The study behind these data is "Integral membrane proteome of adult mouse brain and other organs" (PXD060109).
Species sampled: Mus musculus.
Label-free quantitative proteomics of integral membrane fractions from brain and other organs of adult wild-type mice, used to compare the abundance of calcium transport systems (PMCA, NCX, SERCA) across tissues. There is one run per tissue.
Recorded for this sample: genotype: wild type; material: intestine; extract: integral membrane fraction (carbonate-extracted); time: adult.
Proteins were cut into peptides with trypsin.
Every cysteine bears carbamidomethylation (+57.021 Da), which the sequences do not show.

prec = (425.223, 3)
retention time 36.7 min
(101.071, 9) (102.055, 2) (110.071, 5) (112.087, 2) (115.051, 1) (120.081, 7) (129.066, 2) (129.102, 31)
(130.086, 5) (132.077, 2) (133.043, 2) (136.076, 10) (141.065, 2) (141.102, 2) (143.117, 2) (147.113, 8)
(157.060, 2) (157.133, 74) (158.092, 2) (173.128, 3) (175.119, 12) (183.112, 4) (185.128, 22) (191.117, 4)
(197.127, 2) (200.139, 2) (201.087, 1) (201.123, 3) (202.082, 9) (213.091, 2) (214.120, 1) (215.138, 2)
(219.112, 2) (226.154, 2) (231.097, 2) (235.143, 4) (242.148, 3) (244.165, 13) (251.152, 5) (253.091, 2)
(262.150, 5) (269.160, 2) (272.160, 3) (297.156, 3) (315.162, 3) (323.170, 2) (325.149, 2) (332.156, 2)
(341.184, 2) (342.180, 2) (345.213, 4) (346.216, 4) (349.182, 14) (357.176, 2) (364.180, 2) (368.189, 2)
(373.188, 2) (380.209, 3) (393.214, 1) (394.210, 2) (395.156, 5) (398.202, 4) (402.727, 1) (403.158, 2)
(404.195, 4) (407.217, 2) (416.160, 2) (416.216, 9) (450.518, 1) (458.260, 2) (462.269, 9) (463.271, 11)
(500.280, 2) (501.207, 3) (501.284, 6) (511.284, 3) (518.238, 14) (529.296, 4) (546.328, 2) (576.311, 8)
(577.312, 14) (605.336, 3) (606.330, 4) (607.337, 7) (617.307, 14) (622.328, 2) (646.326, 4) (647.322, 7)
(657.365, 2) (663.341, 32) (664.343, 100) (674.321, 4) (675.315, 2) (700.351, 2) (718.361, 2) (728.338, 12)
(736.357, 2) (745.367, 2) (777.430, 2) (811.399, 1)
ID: GKTEIQVNCPK 99%
Mods: only the fixed ones
Calculated mass: 1272.6496 Da
Share of listed intensity explained: 23%
Cleavages seen: 7 of 10
Organism: Mus musculus
Ions assigned: Imm-Q (101.071); Imm-E (102.055); y1-H2O (129.102); y1-NH3 (130.086); Imm-C(cam) (133.043); y1 (147.113); y2-H2O (226.154); y2 (244.165); b3-H2O (269.160); y6++ (373.188); b4-H2O (398.202); y3 (404.195); b4 (416.216); y4-NH3 (501.207); b5-H2O (511.284); y4 (518.238); b5 (529.296); y5 (617.307); b6 (657.365); y6-NH3 (728.338); y6 (745.367)